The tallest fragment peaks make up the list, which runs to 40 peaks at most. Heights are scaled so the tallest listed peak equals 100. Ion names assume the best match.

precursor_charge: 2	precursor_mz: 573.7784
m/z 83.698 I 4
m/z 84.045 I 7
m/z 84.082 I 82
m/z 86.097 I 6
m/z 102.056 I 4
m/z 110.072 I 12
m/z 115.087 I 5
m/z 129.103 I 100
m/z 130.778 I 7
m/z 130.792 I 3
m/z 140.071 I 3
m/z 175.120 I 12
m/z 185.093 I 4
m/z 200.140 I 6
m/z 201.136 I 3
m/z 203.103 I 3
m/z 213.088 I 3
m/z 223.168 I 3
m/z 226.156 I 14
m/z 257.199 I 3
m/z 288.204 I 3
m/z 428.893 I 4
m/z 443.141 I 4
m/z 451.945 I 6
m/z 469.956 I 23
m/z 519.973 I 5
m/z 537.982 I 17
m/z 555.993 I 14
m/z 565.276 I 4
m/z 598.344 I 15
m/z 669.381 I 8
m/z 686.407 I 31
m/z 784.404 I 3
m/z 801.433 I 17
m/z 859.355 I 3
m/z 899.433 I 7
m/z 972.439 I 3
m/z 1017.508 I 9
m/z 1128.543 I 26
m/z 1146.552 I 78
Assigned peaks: 175.120 is y1 +R | 288.204 is y2 +L | 686.407 is y6 | 801.433 is y7 +D | 1017.508 is y9 +TD | 859.355 is b8 | 972.439 is b9 +L | 598.344 is y5-NH3 | 669.381 is y6-NH3 | 784.404 is y7-NH3 | 899.433 is y8-NH3 | 213.088 is b2-H2O | 443.141 is b4-H2O | 102.056 is a1 | 203.103 is a2 | 1146.552 is p | 84.045 is imm. E-H2O | 86.097 is imm. L/I
ID: ETDDAGNRLR [0.99]
Modified residues: none; Chemical formula: C44H75N17O19; Calculated mass: 1145.5425 Da; Precursor mass error: -0.2 ppm; Share of listed intensity explained: 39%; Cleavages seen: 5 of 9; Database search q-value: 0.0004; Protein: Mediator of RNA polymerase II transcription subunit 31 (MED31, Q9Y3C7); Measured neutral mass: 1145.542 Da; Order not fixed by the main ion series: T2-D3, A5-R8

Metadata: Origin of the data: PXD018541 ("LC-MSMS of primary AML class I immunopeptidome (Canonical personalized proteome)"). Organism(s): Homo sapiens. Undigested sample; no protease applied. Instrument used: Q Exactive HF.